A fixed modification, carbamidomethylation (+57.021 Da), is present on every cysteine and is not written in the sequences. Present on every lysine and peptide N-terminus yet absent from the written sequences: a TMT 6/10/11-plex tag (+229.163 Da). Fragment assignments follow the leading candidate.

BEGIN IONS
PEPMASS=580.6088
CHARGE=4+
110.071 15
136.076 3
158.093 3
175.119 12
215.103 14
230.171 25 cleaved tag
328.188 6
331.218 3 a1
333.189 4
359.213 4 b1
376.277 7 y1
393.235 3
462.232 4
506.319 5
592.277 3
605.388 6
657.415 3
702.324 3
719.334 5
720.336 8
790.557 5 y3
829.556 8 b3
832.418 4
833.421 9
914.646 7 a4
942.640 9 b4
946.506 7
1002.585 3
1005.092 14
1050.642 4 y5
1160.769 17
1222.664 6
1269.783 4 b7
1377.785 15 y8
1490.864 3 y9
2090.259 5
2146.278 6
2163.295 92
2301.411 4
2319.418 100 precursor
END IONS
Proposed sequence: EIKLPTEMEGKK (very likely)
Precursor mass error: +0.3 ppm
Intensity explained: 43%
Bonds covered: 6 of 11

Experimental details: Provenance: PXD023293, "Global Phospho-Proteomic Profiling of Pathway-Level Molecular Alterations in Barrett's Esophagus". organism=Homo sapiens. Proteolysis: trypsin. Measured on Q Exactive HF-X. Fragment peaks have been charge-reduced to 1+ wherever their charge could be determined.